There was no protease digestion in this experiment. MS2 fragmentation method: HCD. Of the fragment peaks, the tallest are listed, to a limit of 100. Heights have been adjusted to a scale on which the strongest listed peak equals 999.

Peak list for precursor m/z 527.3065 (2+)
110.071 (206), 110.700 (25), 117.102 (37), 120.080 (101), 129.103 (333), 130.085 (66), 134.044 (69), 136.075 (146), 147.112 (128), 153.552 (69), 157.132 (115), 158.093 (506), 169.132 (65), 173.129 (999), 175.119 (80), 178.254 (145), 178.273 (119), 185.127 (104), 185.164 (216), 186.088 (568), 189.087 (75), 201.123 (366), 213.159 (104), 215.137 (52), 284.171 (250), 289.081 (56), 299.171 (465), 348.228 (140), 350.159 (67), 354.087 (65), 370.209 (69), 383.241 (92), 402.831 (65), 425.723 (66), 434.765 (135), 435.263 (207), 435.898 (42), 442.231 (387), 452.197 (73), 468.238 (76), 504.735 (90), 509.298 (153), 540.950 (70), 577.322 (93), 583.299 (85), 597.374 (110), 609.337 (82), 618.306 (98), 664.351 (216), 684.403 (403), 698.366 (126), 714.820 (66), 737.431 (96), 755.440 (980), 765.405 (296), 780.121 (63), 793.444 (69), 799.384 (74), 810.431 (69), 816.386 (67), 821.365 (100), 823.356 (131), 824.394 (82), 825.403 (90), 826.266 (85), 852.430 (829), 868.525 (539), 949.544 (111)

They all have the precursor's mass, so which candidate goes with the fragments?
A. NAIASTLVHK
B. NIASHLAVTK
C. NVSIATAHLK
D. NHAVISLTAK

Answer: A (NAIASTLVHK).

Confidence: 99%
Ion assignments: 110.071 (imm H) | 129.103 (y1-H2O) | 130.085 (y1-NH3) | 147.112 (y1) | 158.093 (a2) | 186.088 (b2) | 284.171 (y2) | 299.171 (b3) | 370.209 (b4) | 383.241 (y3) | 434.765 (y8++) | 597.374 (y5) | 684.403 (y6) | 737.431 (y7-H2O) | 755.440 (y7) | 868.525 (y8)